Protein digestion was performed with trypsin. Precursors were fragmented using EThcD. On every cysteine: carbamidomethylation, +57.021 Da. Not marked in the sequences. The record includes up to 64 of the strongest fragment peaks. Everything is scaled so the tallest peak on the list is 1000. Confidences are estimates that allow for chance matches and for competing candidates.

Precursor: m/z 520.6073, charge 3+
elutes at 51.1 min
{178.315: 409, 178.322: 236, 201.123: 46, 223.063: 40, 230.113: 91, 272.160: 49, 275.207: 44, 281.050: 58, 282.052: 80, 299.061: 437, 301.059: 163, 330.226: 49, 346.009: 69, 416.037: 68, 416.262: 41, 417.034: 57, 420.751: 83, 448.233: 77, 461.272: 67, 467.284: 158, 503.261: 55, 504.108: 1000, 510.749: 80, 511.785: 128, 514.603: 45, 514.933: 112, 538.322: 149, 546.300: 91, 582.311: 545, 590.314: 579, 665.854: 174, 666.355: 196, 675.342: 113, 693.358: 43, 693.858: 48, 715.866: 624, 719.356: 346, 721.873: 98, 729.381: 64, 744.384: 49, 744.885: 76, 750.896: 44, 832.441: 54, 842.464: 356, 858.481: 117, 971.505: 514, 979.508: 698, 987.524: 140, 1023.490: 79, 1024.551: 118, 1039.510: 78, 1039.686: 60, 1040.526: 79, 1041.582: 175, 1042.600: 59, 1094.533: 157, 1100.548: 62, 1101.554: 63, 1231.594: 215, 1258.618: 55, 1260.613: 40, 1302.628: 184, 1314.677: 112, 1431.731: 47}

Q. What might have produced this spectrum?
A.
1) TQLTEEIFDHAKK 99%

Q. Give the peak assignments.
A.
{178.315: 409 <?>, 178.322: 236 <?>, 201.123: 46 <?>, 223.063: 40 <?>, 230.113: 91 <b2+>, 272.160: 49 <?>, 275.207: 44 <y2+>, 281.050: 58 <?>, 282.052: 80 <?>, 299.061: 437 <?>, 301.059: 163 <?>, 330.226: 49 <z3+>, 346.009: 69 <?>, 416.037: 68 <?>, 416.262: 41 <?>, 417.034: 57 <?>, 420.751: 83 <?>, 448.233: 77 <?>, 461.272: 67 <c4+>, 467.284: 158 <z4+>, 503.261: 55 <?>, 504.108: 1000 <?>, 510.749: 80 <?>, 511.785: 128 <?>, 514.603: 45 <precursor-H2O+++>, 514.933: 112 <precursor-NH3+++>, 538.322: 149 <?>, 546.300: 91 <?>, 582.311: 545 <z5+>, 590.314: 579 <c5+>, 665.854: 174 <y11++>, 666.355: 196 <y11++ iso1>, 675.342: 113 <?>, 693.358: 43 <?>, 693.858: 48 <?>, 715.866: 624 <c12++>, 719.356: 346 <c6+>, 721.873: 98 <z12++>, 729.381: 64 <z6+>, 744.384: 49 <?>, 744.885: 76 <?>, 750.896: 44 <?>, 832.441: 54 <c7+>, 842.464: 356 <z7+>, 858.481: 117 <y7+>, 971.505: 514 <z8+>, 979.508: 698 <c8+>, 987.524: 140 <y8+>, 1023.490: 79 <?>, 1024.551: 118 <?>, 1039.510: 78 <?>, 1039.686: 60 <?>, 1040.526: 79 <?>, 1041.582: 175 <?>, 1042.600: 59 <?>, 1094.533: 157 <c9+>, 1100.548: 62 <z9+>, 1101.554: 63 <z9+H+>, 1231.594: 215 <c10+>, 1258.618: 55 <?>, 1260.613: 40 <?>, 1302.628: 184 <c11+>, 1314.677: 112 <z11+>, 1431.731: 47 <?>}

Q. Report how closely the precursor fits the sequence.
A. Expected m/z 520.6070; deviation +0.6 ppm.

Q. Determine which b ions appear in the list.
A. b2.